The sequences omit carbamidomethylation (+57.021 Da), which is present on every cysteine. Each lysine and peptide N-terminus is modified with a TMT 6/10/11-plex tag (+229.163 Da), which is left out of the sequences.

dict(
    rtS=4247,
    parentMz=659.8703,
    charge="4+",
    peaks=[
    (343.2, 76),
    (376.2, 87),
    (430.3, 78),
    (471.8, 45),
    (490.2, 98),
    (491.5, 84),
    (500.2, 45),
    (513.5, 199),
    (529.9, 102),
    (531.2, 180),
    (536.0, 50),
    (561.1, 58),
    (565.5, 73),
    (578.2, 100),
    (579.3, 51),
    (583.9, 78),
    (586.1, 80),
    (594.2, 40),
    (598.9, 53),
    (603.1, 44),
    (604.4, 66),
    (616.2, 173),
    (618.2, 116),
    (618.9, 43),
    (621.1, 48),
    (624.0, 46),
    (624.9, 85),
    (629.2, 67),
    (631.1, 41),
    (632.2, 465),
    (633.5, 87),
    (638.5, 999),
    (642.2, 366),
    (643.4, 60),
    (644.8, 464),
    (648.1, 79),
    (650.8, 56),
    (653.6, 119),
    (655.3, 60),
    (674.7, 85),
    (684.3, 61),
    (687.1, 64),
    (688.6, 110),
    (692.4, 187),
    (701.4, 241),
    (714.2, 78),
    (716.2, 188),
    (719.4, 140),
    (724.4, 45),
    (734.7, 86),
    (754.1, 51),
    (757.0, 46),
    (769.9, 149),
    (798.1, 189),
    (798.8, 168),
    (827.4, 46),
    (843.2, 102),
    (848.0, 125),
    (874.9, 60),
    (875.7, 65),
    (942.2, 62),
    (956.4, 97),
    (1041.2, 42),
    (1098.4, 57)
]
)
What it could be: {"ENIQEVVGHITEGVCRPLK": "99%"}
Explained intensity: 23%
From protein: Conserved oligomeric Golgi complex subunit 6 (Cog6, Q8R3I3)
Location: 340-358
Species: Mus musculus
Residues the ladder does not order: E1-V6, T11-E12, G13-L18
Ion assignments: 376.2 = y1+, 529.9 = y7++, 618.2 = b9++, 644.8 = y9++, 674.7 = b10++, 692.4 = y10-H2O++, 701.4 = y10++, 769.9 = y11++, 798.8 = y12++, 848.0 = y13++

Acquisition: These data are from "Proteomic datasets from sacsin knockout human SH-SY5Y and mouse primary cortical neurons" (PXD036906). Sample source (organism): Mus musculus. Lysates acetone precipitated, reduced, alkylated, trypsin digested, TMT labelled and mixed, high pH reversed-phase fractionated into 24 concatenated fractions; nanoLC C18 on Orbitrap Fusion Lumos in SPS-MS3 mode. The proteins were cleaved with trypsin. Fragmented by CID. Fragment tolerance: 0.5 m/z.